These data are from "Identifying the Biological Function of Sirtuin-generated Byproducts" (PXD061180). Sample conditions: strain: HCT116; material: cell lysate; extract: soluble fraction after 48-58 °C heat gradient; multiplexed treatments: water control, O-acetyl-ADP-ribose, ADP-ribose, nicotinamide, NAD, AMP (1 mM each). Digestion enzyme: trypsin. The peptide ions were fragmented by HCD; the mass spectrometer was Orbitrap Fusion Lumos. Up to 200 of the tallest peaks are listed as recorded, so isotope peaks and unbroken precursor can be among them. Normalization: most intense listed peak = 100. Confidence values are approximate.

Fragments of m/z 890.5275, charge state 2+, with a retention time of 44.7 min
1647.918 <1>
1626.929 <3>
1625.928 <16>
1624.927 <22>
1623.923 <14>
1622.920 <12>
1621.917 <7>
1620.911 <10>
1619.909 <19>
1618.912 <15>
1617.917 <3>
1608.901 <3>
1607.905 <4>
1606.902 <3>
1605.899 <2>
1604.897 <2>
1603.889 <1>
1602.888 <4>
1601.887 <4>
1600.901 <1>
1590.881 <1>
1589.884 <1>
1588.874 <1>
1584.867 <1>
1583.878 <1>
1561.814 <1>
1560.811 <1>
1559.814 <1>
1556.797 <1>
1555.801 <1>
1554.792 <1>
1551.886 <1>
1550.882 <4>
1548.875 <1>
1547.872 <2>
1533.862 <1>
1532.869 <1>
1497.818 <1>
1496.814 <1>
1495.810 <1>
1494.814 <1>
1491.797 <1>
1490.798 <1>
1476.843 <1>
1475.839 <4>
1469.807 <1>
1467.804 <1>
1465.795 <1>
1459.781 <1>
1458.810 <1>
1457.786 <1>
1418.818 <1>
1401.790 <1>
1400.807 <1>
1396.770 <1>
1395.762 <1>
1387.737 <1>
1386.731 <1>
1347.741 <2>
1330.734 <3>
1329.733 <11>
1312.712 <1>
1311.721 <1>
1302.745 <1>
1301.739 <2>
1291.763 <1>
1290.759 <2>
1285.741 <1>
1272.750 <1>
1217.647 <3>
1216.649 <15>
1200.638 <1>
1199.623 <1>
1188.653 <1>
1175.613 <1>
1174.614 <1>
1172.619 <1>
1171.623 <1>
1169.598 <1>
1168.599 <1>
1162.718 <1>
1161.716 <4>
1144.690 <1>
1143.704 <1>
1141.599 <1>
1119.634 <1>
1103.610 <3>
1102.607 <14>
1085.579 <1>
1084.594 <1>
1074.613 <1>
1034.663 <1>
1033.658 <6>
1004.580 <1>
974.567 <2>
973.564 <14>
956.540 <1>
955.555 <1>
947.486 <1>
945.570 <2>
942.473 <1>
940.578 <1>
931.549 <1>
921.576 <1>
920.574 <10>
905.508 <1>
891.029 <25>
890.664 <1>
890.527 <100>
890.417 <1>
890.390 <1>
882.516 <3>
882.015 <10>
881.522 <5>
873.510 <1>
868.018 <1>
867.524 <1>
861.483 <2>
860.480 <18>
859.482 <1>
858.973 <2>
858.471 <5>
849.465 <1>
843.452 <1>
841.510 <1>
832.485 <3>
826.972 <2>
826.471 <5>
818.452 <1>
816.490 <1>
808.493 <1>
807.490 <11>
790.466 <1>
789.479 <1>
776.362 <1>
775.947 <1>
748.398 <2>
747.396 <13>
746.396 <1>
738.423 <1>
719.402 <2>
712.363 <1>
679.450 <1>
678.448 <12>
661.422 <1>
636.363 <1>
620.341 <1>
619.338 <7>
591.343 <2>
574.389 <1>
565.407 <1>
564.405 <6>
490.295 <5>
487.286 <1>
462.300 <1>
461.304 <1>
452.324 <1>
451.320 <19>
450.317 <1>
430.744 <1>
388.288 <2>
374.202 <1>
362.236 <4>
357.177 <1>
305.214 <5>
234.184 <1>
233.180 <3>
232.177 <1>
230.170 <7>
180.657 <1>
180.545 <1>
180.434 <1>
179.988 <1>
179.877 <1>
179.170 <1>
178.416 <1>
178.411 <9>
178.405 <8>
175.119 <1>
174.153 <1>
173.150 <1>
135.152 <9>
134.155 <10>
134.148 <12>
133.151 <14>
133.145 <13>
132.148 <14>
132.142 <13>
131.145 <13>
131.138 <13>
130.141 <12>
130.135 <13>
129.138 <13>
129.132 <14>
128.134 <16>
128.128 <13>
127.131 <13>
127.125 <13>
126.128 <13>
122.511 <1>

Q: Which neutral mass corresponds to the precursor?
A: Taking the proton mass 1.00728 off the m/z and then multiplying by 2 gives 1779.040 Da.

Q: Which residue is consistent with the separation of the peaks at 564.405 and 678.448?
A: Observed difference: 114.043. Matching residue: asparagine (N). Residue mass: 114.043.

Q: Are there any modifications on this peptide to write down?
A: Yes, the following: a TMTpro tag on the N-terminus and a TMTpro tag on K10.

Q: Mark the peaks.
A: y1 +K(tmtpro) = 451.320; y2 +I = 564.405; y3 +N = 678.448; y4 +E = 807.490; y5 +L = 920.574; y6 +L = 1033.658; y7 +Q = 1161.716; y8 +E = 1290.759; y9 +Q = 1418.818; b1 +(tmtpro)-G = 362.236; b2 +Q = 490.295; b3 +E = 619.338; b4 +Q = 747.396; b5 +L = 860.480; b6 +L = 973.564; b7 +E = 1102.607; b8 +N = 1216.649; b9 +I = 1329.733; y3-NH3 = 661.422; y4-H2O = 789.479; y4-NH3 = 790.466; y7-H2O = 1143.704; y7-NH3 = 1144.690; y8-H2O = 1272.750; y9-H2O = 1400.807; y9-NH3 = 1401.790; b5-NH3 = 843.452; b6-H2O = 955.555; b6-NH3 = 956.540; b7-H2O = 1084.594; b7-NH3 = 1085.579; b8-NH3 = 1199.623; b9-H2O = 1311.721; b9-NH3 = 1312.712; a2 = 462.300; a3 = 591.343; a4 = 719.402; a5 = 832.485; a6 = 945.570; a7 = 1074.613; a8 = 1188.653; a9 = 1301.739; precursor-H2O++ = 881.522; precursor-NH3++ = 882.015; precursor++ = 890.527; int(LEN) = 357.177; cleaved tag = 305.214; reporter ion = 126.128; reporter ion = 127.125; reporter ion = 127.131; reporter ion = 128.128; reporter ion = 128.134; reporter ion = 129.132; reporter ion = 129.138; reporter ion = 130.135; reporter ion = 130.141; reporter ion = 131.138; reporter ion = 131.145; reporter ion = 132.142; reporter ion = 132.148; reporter ion = 133.145; reporter ion = 133.151; reporter ion = 134.148; reporter ion = 134.155; reporter ion = 135.152; y1 isotope = 452.324; y2 isotope = 565.407; b3 isotope = 620.341; y3 isotope = 679.450; b4 isotope = 748.398; y4 isotope = 808.493; b5 isotope = 861.483; precursor-NH3++ isotope = 882.516; precursor++ isotope = 891.029; y5 isotope = 921.576; b6 isotope = 974.567; y6 isotope = 1034.663; b7 isotope = 1103.610; y7 isotope = 1162.718; b8 isotope = 1217.647; y8 isotope = 1291.763; a9 isotope = 1302.745; b9 isotope = 1330.734

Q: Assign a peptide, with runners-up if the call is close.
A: (tmtpro)-GQEQLLENIK(tmtpro)
Match probability: 99%

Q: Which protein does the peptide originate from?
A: Heat shock factor protein 1 (HSF1, Q00613), residues 107 to 116.

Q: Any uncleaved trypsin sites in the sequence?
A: Count: 0.

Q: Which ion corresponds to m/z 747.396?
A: m/z 747.396 is assigned as b4, that is, the first 4 residues (GQEQ), charge 1+.